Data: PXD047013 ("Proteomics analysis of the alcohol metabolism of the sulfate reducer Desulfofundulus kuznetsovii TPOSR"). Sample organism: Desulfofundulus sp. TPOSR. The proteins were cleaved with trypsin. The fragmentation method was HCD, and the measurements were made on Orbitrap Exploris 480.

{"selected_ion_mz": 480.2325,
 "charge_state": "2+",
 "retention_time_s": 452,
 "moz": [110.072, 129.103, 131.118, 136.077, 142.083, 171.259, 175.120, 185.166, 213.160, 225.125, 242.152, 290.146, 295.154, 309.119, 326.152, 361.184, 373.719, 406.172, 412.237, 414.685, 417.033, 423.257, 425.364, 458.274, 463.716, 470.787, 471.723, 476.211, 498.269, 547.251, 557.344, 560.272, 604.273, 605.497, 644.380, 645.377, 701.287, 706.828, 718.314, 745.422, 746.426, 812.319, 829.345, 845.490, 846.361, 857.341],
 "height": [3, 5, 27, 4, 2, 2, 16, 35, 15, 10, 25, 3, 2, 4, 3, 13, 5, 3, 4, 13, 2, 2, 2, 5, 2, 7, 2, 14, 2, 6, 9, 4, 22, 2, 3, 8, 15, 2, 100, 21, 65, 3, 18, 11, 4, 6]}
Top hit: LQNGADADR
How sure: confident
Modifications: none
Chemical formula: C37H62N14O16
Error: +3.8 ppm
Bond coverage: 8 of 8
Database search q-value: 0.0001
Peak identities:
- 175.120: y1
- 290.146: y2
- 361.184: y3
- 476.211: y4
- 547.251: y5
- 604.273: y6
- 718.314: y7
- 846.361: y8
- 242.152: b2
- 701.287: y7-NH3
- 829.345: y8-NH3
- 414.685: y8-H2O++
- 225.125: b2-NH3
- 471.723: precursor-NH3++